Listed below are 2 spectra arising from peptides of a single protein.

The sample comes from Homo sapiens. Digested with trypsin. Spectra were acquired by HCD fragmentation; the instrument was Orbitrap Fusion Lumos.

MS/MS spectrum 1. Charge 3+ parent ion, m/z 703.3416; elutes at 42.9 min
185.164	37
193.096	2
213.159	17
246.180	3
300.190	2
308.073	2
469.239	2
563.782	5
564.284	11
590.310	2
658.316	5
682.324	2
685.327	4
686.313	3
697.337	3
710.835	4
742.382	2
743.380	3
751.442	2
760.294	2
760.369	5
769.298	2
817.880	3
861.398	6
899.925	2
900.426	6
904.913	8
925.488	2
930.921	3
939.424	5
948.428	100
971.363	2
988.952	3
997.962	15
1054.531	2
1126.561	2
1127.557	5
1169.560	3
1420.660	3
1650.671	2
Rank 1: IVSSSDVGH[Carbamidomethyl]DEYSTQSLVK
Est. probability: 0.90
Annotated peaks:
a2	185.164
b2	213.159
y2	246.180
b3	300.190
y11 2+	682.324
precursor-H2O 3+	697.337
y12 2+	710.835
y13 2+	760.369
y14 2+	817.880
y15 2+	861.398
y16 2+	904.913
y8	925.488
y17-H2O 2+	939.424
y17 2+	948.428
y18-H2O 2+	988.952
y18 2+	997.962
y9	1054.531
y10	1169.560
y12	1420.660

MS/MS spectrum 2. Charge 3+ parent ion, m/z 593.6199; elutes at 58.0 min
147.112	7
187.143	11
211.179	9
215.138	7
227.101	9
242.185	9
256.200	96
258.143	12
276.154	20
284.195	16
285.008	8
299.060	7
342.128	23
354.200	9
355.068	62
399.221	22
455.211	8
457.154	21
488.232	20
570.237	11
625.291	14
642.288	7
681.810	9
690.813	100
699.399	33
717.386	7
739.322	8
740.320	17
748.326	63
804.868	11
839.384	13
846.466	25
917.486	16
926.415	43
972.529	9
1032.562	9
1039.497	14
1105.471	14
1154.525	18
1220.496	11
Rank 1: [Carbamidomethyl]-LLDPEDISVDHPDEK
Est. probability: 0.85
Next best: none of these, 0.15
Annotated peaks:
y1	147.112
internal PE	227.101
a2	256.200
y2-H2O	258.143
y2	276.154
b2	284.195
internal DPE	342.128
b3	399.221
internal LDPE	455.211
internal DPED	457.154
y4	488.232
y5	625.291
y11 2+	642.288
y12-H2O 2+	681.810
y12 2+	690.813
y13-H2O 2+	739.322
y6	740.320
y13 2+	748.326
y14 2+	804.868
y7	839.384
y8	926.415
y9	1039.497
y10	1154.525

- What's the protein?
  Spectrin beta chain, non-erythrocytic 1 (SPTBN1, Q01082).